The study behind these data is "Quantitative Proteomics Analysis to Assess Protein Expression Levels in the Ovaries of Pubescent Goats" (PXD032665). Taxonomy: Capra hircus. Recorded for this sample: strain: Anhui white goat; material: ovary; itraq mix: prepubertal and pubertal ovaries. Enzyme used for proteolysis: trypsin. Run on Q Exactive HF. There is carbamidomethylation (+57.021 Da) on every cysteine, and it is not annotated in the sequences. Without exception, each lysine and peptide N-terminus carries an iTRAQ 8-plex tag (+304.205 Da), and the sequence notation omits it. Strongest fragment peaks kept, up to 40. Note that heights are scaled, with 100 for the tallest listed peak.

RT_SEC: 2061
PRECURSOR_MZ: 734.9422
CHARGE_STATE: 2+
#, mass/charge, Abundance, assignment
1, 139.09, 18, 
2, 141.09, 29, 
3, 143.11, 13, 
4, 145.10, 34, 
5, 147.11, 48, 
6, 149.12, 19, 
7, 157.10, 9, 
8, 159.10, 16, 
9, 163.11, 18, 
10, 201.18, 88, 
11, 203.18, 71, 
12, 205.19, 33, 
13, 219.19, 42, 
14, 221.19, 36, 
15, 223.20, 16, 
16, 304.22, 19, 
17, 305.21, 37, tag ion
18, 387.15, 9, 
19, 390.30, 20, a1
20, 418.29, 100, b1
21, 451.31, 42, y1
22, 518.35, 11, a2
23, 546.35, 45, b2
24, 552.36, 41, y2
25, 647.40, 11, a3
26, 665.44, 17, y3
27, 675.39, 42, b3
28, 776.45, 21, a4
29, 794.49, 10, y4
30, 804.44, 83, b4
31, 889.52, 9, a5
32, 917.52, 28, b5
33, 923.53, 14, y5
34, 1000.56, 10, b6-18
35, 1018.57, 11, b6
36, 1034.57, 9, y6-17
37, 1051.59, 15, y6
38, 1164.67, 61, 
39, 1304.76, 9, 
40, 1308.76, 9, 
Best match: LQEEITK - 99%
Mods: only the fixed ones | Formula: C51[13C]14H113N15[15N]2O20 | Theoretical neutral mass: 1467.8758 Da | Precursor error: -4.1 ppm | Share of listed intensity explained: 49% | Bonds covered: 6 of 6 | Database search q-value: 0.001 | Observed mass: 1467.870 Da | Order taken from the database: none